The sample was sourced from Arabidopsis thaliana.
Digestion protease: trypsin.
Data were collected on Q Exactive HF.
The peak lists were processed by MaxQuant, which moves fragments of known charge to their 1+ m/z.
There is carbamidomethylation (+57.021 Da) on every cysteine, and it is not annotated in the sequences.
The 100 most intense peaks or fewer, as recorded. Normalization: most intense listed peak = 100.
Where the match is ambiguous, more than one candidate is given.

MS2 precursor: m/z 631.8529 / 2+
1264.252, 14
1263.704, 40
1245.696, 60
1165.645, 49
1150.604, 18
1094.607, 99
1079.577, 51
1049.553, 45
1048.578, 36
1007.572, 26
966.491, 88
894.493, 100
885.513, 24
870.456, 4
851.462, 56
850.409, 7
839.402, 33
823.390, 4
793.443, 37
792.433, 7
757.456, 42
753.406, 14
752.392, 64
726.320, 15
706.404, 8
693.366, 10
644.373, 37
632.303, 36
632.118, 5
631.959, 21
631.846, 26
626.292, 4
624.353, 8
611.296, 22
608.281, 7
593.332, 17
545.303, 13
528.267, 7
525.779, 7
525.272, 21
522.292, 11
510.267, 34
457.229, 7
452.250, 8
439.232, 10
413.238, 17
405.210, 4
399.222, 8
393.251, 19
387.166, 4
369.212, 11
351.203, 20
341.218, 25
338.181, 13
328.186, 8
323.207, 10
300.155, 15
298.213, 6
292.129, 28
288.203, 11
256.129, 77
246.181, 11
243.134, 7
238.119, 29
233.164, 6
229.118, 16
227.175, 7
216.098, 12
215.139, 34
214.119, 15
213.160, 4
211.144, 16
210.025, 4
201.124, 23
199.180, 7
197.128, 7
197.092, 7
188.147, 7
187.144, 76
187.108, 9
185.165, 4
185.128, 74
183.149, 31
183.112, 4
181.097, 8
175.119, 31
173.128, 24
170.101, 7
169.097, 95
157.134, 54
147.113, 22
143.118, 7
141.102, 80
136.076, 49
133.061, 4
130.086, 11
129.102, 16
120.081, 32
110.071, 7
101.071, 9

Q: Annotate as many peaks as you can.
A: 147.113 y1 +K, 246.181 y2 +V, 393.251 y3 +F, 522.292 y4 +E, 593.332 y5 +A, 793.443 y7 +SL, 894.493 y8 +T, 1007.572 y9 +I, 1094.607 y10 +S, 1165.645 y11 +A, 169.097 b2 +PA, 256.129 b3 +S, 369.212 b4 +I, 870.456 b9, 129.102 y1-H2O, 130.086 y1-NH3, 439.232 y8-NH3^2+, 238.119 b3-H2O, 351.203 b4-H2O, 452.250 b5-H2O, 141.102 a2, 341.218 a4, 120.081 immonium F, 170.101 b2 isotope

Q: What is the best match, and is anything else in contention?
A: PASITSLAEFVK (prob. 99%)

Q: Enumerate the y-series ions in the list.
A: y1, y2, y3, y4, y5, y7, y8, y9, y10 and y11.

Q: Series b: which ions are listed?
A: b2, b3, b4 and b9.

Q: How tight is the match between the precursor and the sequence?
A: Error -0.4 ppm vs. calculated m/z 631.8532.